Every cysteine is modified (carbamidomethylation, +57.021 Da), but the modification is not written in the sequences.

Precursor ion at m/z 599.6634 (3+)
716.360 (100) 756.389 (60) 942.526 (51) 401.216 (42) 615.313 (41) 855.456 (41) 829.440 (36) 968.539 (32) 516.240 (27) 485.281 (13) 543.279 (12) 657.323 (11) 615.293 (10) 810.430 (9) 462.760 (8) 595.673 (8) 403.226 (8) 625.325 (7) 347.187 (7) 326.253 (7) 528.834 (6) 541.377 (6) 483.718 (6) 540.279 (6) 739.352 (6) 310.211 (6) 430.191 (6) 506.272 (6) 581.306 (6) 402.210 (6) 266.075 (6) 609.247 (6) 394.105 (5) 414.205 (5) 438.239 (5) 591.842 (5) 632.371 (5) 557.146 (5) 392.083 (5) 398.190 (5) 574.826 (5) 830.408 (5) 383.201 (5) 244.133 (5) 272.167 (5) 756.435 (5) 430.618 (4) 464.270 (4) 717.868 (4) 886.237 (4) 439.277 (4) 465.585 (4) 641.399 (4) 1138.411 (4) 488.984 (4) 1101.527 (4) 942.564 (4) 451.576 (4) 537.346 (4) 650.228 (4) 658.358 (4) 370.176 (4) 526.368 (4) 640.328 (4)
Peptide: DADKLNVVLITVDPER [99%]
Elemental formula: C78H133N21O27
Calculated monoisotopic mass: 1795.9680 Da
Intensity explained: 66%
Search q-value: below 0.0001
Fragment ions:
716.360 (100) [y6] 756.389 (60) [b7] 942.526 (51) [y8] 401.216 (42) [y3] 615.313 (41) [y5] 855.456 (41) [b8] 829.440 (36) [y7] 968.539 (32) [b9] 516.240 (27) [y4] 485.281 (13) [?] 543.279 (12) [b5] 657.323 (11) [b6] 615.293 (10) [?] 810.430 (9) [?] 462.760 (8) [y8-H2O++] 595.673 (8) [?] 403.226 (8) [?] 625.325 (7) [?] 347.187 (7) [?] 326.253 (7) [?] 528.834 (6) [?] 541.377 (6) [?] 483.718 (6) [?] 540.279 (6) [?] 739.352 (6) [b7-NH3] 310.211 (6) [?] 430.191 (6) [b4] 506.272 (6) [?] 581.306 (6) [?] 402.210 (6) [?] 266.075 (6) [?] 609.247 (6) [?] 394.105 (5) [?] 414.205 (5) [?] 438.239 (5) [?] 591.842 (5) [b11++] 632.371 (5) [b12-H2O++] 557.146 (5) [?] 392.083 (5) [?] 398.190 (5) [?] 574.826 (5) [?] 830.408 (5) [?] 383.201 (5) [y3-H2O] 244.133 (5) [?] 272.167 (5) [?] 756.435 (5) [?] 430.618 (4) [?] 464.270 (4) [?] 717.868 (4) [?] 886.237 (4) [?] 439.277 (4) [?] 465.585 (4) [?] 641.399 (4) [?] 1138.411 (4) [?] 488.984 (4) [?] 1101.527 (4) [?] 942.564 (4) [?] 451.576 (4) [?] 537.346 (4) [?] 650.228 (4) [?] 658.358 (4) [?] 370.176 (4) [?] 526.368 (4) [?] 640.328 (4) [?]

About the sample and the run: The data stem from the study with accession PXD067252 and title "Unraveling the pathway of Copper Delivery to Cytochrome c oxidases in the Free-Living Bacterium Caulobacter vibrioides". The specimen is from Caulobacter vibrioides NA1000. Enzyme: trypsin. Mass spectrometer used: timsTOF Pro.